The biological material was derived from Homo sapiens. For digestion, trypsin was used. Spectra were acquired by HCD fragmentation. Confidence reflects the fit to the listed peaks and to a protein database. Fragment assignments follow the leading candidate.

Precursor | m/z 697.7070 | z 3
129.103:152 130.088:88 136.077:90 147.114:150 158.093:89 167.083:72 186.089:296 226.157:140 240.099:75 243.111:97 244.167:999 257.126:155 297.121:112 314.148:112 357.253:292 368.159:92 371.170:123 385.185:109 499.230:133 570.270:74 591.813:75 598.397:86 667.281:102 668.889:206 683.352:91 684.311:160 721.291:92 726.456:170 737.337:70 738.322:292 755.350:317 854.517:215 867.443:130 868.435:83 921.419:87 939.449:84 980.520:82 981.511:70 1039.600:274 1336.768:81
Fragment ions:
147.11: y1 +K
244.17: y2 +P
357.25: y3 +L
598.40: y5 +QI
726.46: y6 +Q
854.52: y7 +Q
1039.60: y9 +GQ
1336.77: y12 +PSL
668.89: y12++
186.09: b2 +NA
243.11: b3 +G
371.17: b4 +Q
499.23: b5 +Q
684.31: b7 +GQ
755.35: b8 +A
129.10: y1-H2O
130.09: y1-NH3
226.16: y2-H2O
980.52: y19-NH3++
667.28: b7-NH3
737.34: b8-H2O
738.32: b8-NH3
921.42: b10-H2O
158.09: a2
257.13: int. QQ
314.15: int. GQQ
385.19: int. QQQ
Sequence: NAGQQGQAPSLGQQQQILPK - high
Calculated mass: 2090.0869 Da
Precursor mass error: +5.9 ppm
Matched intensity: 82%
Organism: Homo sapiens
Neutral mass: 2090.099 Da
Order not shown by the fragments: N1-A2, G6-Q7, P9-L11, G12-Q13, Q16-I17